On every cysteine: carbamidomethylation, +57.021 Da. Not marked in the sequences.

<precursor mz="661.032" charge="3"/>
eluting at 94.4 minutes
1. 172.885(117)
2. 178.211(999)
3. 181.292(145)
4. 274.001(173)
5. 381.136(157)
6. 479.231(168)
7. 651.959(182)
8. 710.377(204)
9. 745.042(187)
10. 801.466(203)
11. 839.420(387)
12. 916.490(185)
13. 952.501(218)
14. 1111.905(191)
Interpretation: DIRDPIELLDEIEAVLK
Confidence: probable
Formula: C88H149N21O30; Theoretical neutral mass: 1980.0779 Da; Matched intensity: 34%; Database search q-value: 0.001; Neutral mass: 1980.074 Da; Order taken from the database: D1-I6, E11-K17
Fragment annotation: b7 (839.420), b8 (952.501), b6 (710.377), y7 (801.466), y8 (916.490)

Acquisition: The digesting enzyme was trypsin. Instrument: Orbitrap Fusion Lumos (fragmentation by HCD).